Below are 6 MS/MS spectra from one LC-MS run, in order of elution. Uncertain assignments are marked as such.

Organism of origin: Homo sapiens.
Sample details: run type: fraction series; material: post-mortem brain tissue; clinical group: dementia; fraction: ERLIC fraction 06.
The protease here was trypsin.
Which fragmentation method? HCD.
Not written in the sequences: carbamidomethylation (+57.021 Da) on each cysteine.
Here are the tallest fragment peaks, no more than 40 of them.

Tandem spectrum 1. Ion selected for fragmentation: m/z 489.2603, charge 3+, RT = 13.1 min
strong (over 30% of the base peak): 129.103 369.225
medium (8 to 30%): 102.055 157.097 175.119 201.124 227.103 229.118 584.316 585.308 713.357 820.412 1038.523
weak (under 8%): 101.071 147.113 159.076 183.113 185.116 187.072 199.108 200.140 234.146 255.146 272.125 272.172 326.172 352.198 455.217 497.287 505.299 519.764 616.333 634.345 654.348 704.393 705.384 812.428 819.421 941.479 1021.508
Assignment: VEAKPEVQ[Deamidated]SQPPR
Chance of being right: 0.98
Calculated monoisotopic mass: 1464.7573 Da; Share of listed intensity explained: 54%; Protein's organism: Homo sapiens; Neutral mass: 1464.759 Da
Ion assignments: 175.119 y1 | 272.172 y2 | 369.225 y3 | 185.116 y3(2+) | 497.287 y4 | 584.316 y5 | 713.357 y6 | 812.428 y7 | 941.479 y8 | 1038.523 y9 | 519.764 y9(2+) | 229.118 b2 | 654.348 b6 | 255.146 y2-NH3 | 352.198 y3-NH3 | 201.124 a2 | 199.108 internal PE-CO | 200.140 internal AK | 227.103 internal PE | 326.172 internal PEV | 455.217 internal PEVQ[Deamidated] | 101.071 immonium Q | 102.055 immonium E

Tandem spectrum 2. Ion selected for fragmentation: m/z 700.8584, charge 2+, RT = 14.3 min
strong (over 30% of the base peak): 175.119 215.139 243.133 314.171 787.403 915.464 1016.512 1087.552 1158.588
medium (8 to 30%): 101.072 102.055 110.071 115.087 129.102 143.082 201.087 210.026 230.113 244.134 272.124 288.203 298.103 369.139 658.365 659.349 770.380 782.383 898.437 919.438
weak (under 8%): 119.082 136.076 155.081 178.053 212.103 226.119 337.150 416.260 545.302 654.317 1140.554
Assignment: LEAATQQNQ[Deamidated]QLR
Chance of being right: 0.80
Close rivals: LEAATQQNQQ[Deamidated]LR (confidence 0.10)
Protein's organism: Homo sapiens; Neutral mass: 1399.702 Da
Ion assignments (top candidate): 175.119 y1 | 288.203 y2 | 416.260 y3 | 545.302 y4 | 659.349 y5 | 787.403 y6 | 915.464 y7 | 1016.512 y8 | 1087.552 y9 | 1158.588 y10 | 243.133 b2 | 314.171 b3 | 770.380 y6-NH3 | 898.437 y7-NH3 | 215.139 a2 | 115.087 internal AA-CO | 143.082 internal AA | 201.087 internal EA | 212.103 internal TQ-H2O | 230.113 internal TQ | 272.124 internal EAA | 101.072 immonium Q | 102.055 immonium E

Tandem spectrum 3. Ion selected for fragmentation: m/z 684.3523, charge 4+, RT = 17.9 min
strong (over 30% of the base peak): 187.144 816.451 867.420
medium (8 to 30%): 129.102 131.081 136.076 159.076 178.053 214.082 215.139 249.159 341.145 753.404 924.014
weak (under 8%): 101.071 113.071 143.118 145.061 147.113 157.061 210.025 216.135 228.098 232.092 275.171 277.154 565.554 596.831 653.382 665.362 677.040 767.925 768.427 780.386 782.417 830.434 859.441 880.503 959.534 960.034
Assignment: ASSGSSPN[Deamidated]QASKPGATLASQPRPPVQGR
Chance of being right: 0.55
Close rivals: ASSGSSPNQ[Deamidated]ASKPGATLASQPRPPVQGR (confidence 0.35)
Protein's organism: Homo sapiens; Neutral mass: 2733.380 Da
Ion assignments (top candidate): 596.831 y11(2+) | 767.925 y15(2+) | 816.451 y16(2+) | 880.503 y17(2+) | 924.014 y18(2+) | 959.534 y19(2+) | 753.404 y22(3+) | 782.417 y23(3+) | 830.434 y25(3+) | 859.441 y26(3+) | 159.076 b2 | 228.098 b3-H2O | 131.081 a2 | 214.082 internal SSG-H2O | 232.092 internal SSG | 341.145 internal PN[Deamidated]Q | 101.071 immonium Q | 768.427 y15(2+)+i | 960.034 y19(2+)+i

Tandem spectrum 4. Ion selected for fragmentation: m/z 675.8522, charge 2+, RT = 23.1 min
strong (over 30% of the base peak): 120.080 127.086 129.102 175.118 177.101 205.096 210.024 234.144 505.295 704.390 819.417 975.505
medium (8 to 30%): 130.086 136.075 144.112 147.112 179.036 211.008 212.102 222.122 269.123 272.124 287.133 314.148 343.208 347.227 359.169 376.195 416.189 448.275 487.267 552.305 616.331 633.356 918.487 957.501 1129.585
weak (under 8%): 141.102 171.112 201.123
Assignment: [Carbamyl]-GFKGVDAQGTLSK
Chance of being right: 0.98
Calculated monoisotopic mass: 1349.6939 Da; Share of listed intensity explained: 61%; Protein's organism: Homo sapiens; Neutral mass: 1349.690 Da
Ion assignments: 147.112 y1 | 234.144 y2 | 347.227 y3 | 448.275 y4 | 505.295 y5 | 633.356 y6 | 704.390 y7 | 819.417 y8 | 918.487 y9 | 975.505 y10 | 552.305 y11(2+) | 376.195 b3 | 129.102 y1-H2O | 130.086 y1-NH3 | 616.331 y6-NH3 | 957.501 y10-H2O | 359.169 b3-NH3 | 416.189 b4-NH3 | 201.123 internal LS | 269.123 internal QGT-H2O | 272.124 internal GVD | 287.133 internal QGT | 120.080 immonium F

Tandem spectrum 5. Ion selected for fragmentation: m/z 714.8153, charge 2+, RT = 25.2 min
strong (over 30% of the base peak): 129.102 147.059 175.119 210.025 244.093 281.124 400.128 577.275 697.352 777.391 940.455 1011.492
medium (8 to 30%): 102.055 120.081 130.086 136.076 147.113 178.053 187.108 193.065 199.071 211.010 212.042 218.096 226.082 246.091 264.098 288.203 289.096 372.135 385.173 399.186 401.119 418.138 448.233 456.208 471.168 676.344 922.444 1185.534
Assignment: [Carbamyl]-ENMAYTVECLR
Chance of being right: 0.99
Calculated monoisotopic mass: 1427.6173 Da; Share of listed intensity explained: 53%; Protein's organism: Homo sapiens; Neutral mass: 1427.616 Da
Ion assignments: 175.119 y1 | 288.203 y2 | 448.233 y3 | 577.275 y4 | 676.344 y5 | 777.391 y6 | 940.455 y7 | 1011.492 y8 | 418.138 b3 | 922.444 y7-H2O | 400.128 b3-H2O | 471.168 b4-H2O | 218.096 internal NM-CO | 246.091 internal NM | 102.055 immonium E | 136.076 immonium Y

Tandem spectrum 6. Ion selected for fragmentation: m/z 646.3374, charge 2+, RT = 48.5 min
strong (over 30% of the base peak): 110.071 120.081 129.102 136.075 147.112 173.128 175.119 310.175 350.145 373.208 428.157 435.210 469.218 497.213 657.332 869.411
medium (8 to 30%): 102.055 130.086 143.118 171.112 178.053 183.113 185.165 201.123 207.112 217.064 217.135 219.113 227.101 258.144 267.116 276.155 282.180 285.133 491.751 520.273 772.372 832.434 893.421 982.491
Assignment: [Gln->pyro-Glu]-QVVLPDHFPEK
Chance of being right: 0.99
Calculated monoisotopic mass: 1290.6608 Da; Share of listed intensity explained: 67%; Protein's organism: Homo sapiens; Neutral mass: 1290.660 Da
Ion assignments: 147.112 y1 | 276.155 y2 | 373.208 y3 | 520.273 y4 | 657.332 y5 | 869.411 y7 | 435.210 y7(2+) | 982.491 y8 | 491.751 y8(2+) | 310.175 b3 | 129.102 y1-H2O | 130.086 y1-NH3 | 258.144 y2-H2O | 183.113 a2 | 282.180 a3 | 227.101 internal PE | 285.133 internal HF | 350.145 internal PDH | 497.213 internal PDHF | 102.055 immonium E | 110.071 immonium H | 120.081 immonium F